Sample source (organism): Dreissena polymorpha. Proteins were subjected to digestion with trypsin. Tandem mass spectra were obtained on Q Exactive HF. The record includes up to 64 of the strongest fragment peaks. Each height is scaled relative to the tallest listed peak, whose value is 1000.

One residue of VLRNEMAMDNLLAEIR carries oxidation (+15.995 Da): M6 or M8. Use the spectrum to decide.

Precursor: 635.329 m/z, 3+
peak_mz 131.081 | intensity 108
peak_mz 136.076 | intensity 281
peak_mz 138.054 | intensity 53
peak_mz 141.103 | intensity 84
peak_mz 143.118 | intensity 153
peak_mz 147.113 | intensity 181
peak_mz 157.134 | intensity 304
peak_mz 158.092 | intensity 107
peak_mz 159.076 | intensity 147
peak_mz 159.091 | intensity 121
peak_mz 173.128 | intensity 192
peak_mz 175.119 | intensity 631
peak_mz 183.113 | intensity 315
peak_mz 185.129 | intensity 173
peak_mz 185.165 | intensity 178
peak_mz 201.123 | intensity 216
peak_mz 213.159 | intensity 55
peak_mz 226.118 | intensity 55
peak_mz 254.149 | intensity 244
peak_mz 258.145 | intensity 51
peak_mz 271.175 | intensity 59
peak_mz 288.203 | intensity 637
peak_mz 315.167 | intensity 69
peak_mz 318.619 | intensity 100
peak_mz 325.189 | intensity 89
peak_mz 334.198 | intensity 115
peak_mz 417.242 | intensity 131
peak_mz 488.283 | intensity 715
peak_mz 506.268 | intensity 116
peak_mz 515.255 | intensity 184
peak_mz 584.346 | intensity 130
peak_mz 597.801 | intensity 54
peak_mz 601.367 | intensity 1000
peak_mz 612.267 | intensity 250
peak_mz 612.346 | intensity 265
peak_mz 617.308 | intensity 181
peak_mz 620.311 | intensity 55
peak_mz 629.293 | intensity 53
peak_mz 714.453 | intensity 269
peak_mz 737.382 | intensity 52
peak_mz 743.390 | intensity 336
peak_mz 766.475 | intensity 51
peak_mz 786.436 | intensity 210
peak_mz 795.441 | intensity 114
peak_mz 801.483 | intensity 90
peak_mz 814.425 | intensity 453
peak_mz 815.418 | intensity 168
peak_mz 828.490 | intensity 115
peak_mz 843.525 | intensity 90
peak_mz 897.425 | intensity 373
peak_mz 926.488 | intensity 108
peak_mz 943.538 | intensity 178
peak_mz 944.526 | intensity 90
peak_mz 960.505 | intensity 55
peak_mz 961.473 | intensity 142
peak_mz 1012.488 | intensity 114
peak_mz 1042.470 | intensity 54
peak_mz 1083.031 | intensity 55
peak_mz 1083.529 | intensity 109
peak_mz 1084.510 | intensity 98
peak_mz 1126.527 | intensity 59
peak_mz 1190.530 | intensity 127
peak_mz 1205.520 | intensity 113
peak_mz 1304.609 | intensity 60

Assigned site M8: VLRNEMAM[Oxidation]DNLLAEIR. On the basis of b6 at 743.390 and b7 at 814.425, the site that fits is M8, not M6.

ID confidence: 99%
Explained peaks: internal LA-CO 157.134 | y1-NH3 158.092 | y1 175.119 | internal LA 185.129 | a2 185.165 | b2 213.159 | y2-NH3 271.175 | y2 288.203 | y3 417.242 | y4 488.283 | y5-NH3 584.346 | y5 601.367 | b5 612.346 | y6 714.453 | b6 743.390 | b7 814.425 | y7 828.490 | y8-NH3 926.488 | b9-CH4SO 1012.488 | b10-CH4SO 1126.527 | b10 1190.530